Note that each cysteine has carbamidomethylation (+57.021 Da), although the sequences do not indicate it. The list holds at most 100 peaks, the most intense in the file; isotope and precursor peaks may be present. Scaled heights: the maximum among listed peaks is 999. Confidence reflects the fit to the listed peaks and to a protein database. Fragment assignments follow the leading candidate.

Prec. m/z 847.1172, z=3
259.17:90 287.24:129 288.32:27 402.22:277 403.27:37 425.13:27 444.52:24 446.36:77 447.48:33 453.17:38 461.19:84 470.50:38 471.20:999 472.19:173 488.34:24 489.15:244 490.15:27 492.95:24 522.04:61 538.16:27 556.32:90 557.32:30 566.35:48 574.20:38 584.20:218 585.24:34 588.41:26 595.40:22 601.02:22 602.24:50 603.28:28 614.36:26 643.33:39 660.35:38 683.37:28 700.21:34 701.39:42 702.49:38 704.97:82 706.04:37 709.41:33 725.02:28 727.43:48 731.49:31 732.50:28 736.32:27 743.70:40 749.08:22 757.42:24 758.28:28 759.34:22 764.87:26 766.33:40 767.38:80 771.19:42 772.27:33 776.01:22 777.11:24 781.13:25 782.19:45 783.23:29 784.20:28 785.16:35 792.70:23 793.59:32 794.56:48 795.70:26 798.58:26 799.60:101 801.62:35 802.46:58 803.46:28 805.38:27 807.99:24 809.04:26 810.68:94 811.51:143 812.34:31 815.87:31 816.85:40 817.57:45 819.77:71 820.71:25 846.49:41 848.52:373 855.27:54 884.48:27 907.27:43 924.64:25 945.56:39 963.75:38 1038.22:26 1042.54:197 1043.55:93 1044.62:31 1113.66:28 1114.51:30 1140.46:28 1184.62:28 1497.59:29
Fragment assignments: y5 (588.41), y6 +L (701.39), y8 +IM (945.56), y9 +P (1042.54), y10 +A (1113.66), y11 +A (1184.62), y16(2+) (799.60), b7 (614.36), b8 +L (727.43), b10 +GA (855.27), b14(2+) (584.20), b18 (1497.59), y6-H2O (683.37), b9-H2O (766.33), b17-H2O(2+) (704.97), y9 13C (1043.55)
Leading candidate: DGSIAGLLGASPGASTAAPIMLDVLNK
ID confidence: near certain, 99%
Calculated monoisotopic mass: 2538.3363 Da | Precursor error: -2.6 ppm | Explained intensity: 17% | Backbone bonds with an ion: 11 of 26 | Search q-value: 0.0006 | Protein: Probable malate:quinone oxidoreductase 3 (mqo3, Q88IS4) | Residues: 444-470 | Species: Pseudomonas putida | Observed mass: 2538.330 Da

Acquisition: Sample species: Pseudomonas putida KT2440. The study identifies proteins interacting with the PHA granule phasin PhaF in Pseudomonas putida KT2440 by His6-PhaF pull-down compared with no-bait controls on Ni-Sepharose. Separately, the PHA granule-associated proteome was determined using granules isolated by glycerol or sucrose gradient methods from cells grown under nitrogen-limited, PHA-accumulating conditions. Pull-down eluates or isolated PHA granules run briefly on SDS-PAGE, two gel slices trypsin-digested; nanoLC on Acclaim PepMap C18 (110 min gradient), LTQ-Orbitrap Velos positive mode, top-15 CID. Proteins were proteolysed with trypsin. Fragmentation by CID; spectra measured on LTQ Orbitrap Velos. Fragment m/z values are accurate only to about 0.5.